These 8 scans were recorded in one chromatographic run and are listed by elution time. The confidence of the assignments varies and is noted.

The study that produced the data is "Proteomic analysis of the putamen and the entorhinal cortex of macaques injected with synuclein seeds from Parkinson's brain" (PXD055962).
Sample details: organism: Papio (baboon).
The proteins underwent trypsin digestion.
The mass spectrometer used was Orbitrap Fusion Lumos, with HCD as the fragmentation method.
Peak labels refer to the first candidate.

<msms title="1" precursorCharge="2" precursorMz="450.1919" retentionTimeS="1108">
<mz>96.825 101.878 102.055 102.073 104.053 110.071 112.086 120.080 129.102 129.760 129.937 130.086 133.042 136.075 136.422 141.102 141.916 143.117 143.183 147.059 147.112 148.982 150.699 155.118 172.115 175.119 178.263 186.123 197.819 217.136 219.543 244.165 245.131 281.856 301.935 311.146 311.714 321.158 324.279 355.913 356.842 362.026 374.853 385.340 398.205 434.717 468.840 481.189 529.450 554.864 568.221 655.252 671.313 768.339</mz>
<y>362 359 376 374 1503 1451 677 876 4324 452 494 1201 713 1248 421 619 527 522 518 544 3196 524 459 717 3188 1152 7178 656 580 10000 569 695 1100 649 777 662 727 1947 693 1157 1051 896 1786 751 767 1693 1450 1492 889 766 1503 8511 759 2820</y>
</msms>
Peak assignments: 147.11 y1 +K, 321.16 y2 +C[Propionamide], 481.19 y3 +C[Carbamidomethyl], 568.22 y4 +S, 655.25 y5 +S, 768.34 y6 +L, 245.13 b2 +ML, 129.10 y1-H2O, 130.09 y1-NH3, 217.14 a2, 104.05 immonium M, 133.04 immonium C(cam)
Putative peptide: MLSSC[Carbamidomethyl]C[Propionamide]K
Reliability: 90%

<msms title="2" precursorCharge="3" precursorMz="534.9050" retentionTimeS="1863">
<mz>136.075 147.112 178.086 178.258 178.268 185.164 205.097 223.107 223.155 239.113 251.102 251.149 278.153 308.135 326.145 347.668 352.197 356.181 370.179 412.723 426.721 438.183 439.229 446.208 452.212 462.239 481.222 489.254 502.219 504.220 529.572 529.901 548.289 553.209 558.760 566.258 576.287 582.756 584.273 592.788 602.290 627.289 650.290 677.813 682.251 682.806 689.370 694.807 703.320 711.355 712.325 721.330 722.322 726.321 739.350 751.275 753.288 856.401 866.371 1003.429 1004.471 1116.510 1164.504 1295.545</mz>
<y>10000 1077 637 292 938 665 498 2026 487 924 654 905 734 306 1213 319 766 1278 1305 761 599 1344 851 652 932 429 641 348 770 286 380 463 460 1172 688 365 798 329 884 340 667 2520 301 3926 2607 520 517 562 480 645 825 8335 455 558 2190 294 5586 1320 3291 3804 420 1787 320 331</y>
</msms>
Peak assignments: nothing assigned
Putative peptide: no confident match

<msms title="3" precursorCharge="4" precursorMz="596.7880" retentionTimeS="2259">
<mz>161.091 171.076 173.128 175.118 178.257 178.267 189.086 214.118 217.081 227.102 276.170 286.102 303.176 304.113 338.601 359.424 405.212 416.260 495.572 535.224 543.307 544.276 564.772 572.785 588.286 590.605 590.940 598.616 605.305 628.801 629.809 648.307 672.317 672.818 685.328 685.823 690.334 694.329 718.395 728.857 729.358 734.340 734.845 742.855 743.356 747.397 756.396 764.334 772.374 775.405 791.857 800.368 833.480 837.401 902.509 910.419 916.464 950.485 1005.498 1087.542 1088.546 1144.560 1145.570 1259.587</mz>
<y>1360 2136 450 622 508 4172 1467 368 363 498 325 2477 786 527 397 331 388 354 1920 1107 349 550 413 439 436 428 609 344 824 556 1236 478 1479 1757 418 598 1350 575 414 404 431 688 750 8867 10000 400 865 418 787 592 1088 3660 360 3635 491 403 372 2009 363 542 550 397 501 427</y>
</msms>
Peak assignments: 175.12 y1 +R, 772.37 y6, 672.32 y12++, 728.86 y13++ +L, 694.33 b6, 564.77 b10++, 628.80 b12++ +GA, 837.40 y15-NH3++, 910.42 b8-H2O, 672.82 y12++ iso1, 729.36 y13++ iso1
Putative peptide: NLHQSNFSLSGAQIDDN[Deamidated]NPRR
Reliability: 30%
Lower-ranked matches: NLHQSNFSLSGAQIDDNN[Deamidated]PRR 25%; NLHQSNFSLSGAQ[Deamidated]IDDNNPRR 20%
Same sequence; the site is what is uncertain.

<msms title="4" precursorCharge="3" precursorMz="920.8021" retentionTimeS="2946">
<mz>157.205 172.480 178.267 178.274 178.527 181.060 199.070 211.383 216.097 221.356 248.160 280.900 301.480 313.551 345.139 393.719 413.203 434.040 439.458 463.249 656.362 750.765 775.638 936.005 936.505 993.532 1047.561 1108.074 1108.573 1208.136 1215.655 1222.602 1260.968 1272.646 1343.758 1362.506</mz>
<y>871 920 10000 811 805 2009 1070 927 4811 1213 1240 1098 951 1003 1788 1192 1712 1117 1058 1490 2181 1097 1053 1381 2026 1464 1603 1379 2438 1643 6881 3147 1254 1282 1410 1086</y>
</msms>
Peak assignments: 248.16 y2 +TK, 463.25 y4 +SQ, 1047.56 y10, 1215.66 y12 +PA, 1343.76 y13 +K, 936.01 y18++, 1108.07 y21++ +TEN, 1208.14 y23++ +SL, 1272.65 y24++ +E, 216.10 b2 +SQ, 345.14 b3 +E, 199.07 b2-NH3, 656.36 int PSETLK, 936.51 y18++ iso1, 1108.57 y21++ iso1
Putative peptide: SQESLTENPSETLKPAPSISSISQTK selected as M+1
Reliability: 90%

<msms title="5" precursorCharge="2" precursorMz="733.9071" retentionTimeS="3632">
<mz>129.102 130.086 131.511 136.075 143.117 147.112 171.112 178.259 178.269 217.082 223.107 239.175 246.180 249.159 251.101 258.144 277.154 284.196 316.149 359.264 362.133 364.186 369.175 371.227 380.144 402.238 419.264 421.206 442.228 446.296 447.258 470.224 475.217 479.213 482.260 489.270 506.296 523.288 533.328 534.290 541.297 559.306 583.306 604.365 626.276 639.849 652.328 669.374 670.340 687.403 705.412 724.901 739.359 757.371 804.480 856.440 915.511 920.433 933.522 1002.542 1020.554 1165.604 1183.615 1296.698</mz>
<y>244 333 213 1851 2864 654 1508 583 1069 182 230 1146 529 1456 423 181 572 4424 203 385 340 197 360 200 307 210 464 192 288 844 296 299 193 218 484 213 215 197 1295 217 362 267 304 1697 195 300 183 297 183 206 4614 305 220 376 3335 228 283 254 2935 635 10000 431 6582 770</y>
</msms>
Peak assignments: 147.11 y1 +K, 246.18 y2 +V, 359.26 y3 +L, 446.30 y4 +S, 533.33 y5 +S, 604.37 y6 +A, 705.41 y7 +T, 804.48 y8 +V, 933.52 y9 +E, 1020.55 y10 +S, 1183.62 y11 +Y, 1296.70 y12 +L, 171.11 b2 +GL, 284.20 b3 +L, 447.26 b4 +Y, 534.29 b5 +S, 129.10 y1-H2O, 130.09 y1-NH3, 687.40 y7-H2O, 915.51 y9-H2O, 1002.54 y10-H2O, 1165.60 y11-H2O, 583.31 y11-H2O++, 639.85 y12-H2O++, 143.12 a2, 419.26 a4, 506.30 a5, 724.90 precursor-H2O++, 217.08 int SE, 223.11 int YS-CO, 249.16 int LY-CO, 251.10 int YS, 277.15 int LY, 316.15 int SEV, 362.13 int YSE-H2O, 364.19 int LYS, 380.14 int YSE, 479.21 int YSEV, 136.08 immonium Y
Putative peptide: GLLYSEVTASSLVK
Reliability: 99%

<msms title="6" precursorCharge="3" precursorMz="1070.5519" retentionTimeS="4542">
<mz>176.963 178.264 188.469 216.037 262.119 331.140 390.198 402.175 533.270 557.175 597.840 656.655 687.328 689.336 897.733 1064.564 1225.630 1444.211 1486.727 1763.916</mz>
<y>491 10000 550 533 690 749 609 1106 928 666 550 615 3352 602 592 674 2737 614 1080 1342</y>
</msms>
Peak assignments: nothing assigned
Putative peptide: unassigned

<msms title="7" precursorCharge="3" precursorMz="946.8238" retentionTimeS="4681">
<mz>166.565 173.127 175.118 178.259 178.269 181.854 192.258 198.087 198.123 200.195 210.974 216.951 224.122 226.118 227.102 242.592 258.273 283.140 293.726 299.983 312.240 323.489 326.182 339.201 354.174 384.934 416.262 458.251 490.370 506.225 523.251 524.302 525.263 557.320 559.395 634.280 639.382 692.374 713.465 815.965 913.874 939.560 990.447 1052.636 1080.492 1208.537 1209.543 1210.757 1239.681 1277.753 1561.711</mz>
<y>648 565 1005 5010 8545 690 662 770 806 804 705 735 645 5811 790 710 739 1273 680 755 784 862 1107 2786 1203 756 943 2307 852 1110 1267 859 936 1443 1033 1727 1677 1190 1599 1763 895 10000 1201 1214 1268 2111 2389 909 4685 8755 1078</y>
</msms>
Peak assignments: 175.12 y1 +R, 416.26 y3 +LQ, 713.47 y6 +ALL, 939.56 y8 +PE, 1052.64 y9 +L, 1277.75 y11 +PQ, 639.38 y11++, 815.97 y16++, 227.10 b2 +EP, 1208.54 b12, 1561.71 b17, 506.23 b5-H2O, 634.28 b6-H2O, 990.45 b10-H2O, 226.12 int PGA, 283.14 int PGAG, 339.20 int PQL, 354.17 int GAPQ, 523.25 int PEPAQ, 524.30 int PEALL, 525.26 int PAQLN[Deamidated], 1209.54 b12 iso1
Putative peptide: EPEPAQLN[Deamidated]GAAEPGAGAPQLPEALLLQR
Reliability: 90%

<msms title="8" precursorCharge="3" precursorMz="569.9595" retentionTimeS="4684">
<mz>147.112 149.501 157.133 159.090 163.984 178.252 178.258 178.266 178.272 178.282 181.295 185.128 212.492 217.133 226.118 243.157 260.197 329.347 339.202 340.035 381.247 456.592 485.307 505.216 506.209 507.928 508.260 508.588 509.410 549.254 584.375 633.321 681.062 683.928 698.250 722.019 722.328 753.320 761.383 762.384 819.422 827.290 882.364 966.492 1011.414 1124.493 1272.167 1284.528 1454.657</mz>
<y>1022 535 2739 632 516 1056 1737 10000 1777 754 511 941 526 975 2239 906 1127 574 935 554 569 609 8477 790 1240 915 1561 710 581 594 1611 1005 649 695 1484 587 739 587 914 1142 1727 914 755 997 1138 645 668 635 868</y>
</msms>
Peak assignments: 147.11 y1 +K, 260.20 y2 +I, 485.31 y4 +PQ, 243.16 y4++, 584.38 y5 +V, 508.59 y12+++, 185.13 b2 +AL, 882.36 b7, 1011.41 b8 +E, 1124.49 b9 +I, 157.13 a2, 339.20 int PQI, 698.25 int PFWNE[Cation:Al], 827.29 int PFWNE[Cation:Al]E, 159.09 immonium W
Putative peptide: ALPFWNEEIVPQIK with an aluminium ion in place of three protons (+23.958 Da) (unlocalised)
Reliability: 90%